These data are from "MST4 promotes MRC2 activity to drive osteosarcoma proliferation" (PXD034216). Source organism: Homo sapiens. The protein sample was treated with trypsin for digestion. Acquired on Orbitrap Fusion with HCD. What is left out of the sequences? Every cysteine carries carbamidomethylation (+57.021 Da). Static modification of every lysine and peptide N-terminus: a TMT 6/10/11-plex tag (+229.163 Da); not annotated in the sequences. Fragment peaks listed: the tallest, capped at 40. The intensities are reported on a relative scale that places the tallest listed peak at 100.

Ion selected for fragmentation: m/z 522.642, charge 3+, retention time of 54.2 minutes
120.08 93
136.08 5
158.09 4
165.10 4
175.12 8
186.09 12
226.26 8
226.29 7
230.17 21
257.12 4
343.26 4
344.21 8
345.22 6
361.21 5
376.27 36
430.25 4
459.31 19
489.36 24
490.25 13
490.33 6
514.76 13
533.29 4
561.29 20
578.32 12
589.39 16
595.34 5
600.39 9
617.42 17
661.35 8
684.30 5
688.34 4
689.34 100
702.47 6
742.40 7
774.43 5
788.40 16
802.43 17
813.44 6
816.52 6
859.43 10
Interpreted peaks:
- 376.27: y1
- 489.36: y2
- 617.42: y3
- 361.21: b1
- 490.25: b2
- 561.29: b3
- 689.34: b4
- 802.43: b5
- 600.39: y3-NH3
- 533.29: a3
- 661.35: a4
- 120.08: imm. F
- 230.17: whole tag
Best hit: MEAQLFQLK (secure)
Chemical formula: C66[13C]8H122N14[15N]2O18S
Calculated mass: 1564.9053 Da
Intensity explained: 63%
Bonds covered: 8 of 8
Neutral mass: 1564.904 Da